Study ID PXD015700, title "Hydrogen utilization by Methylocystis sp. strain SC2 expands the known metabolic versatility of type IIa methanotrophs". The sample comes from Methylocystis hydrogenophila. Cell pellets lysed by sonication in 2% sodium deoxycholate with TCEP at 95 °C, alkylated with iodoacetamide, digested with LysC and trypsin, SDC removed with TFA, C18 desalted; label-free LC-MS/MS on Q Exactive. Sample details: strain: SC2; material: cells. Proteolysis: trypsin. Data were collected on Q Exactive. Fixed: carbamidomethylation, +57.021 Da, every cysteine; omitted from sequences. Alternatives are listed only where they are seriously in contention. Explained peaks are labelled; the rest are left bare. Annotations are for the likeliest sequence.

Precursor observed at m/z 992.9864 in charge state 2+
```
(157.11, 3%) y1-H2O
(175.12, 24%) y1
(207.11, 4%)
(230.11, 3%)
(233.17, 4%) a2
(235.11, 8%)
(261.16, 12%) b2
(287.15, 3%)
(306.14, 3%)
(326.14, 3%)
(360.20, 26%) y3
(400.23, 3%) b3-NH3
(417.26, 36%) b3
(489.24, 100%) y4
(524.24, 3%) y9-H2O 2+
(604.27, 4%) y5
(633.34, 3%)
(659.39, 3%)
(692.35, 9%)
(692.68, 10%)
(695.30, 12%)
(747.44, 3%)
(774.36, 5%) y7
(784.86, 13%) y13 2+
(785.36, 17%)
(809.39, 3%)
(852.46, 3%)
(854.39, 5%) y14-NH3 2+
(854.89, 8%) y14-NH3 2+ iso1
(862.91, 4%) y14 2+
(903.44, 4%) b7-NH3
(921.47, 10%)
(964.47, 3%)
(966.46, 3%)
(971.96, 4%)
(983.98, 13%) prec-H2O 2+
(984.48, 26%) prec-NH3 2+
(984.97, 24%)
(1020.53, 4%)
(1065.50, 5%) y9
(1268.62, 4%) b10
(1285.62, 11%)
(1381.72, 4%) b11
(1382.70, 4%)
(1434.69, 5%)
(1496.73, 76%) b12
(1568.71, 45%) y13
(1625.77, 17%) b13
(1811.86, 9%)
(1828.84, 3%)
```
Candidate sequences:
  IFRPWGYYQGIDEGQR	very high
Mods: none | Monoisotopic mass: 1983.9591 Da | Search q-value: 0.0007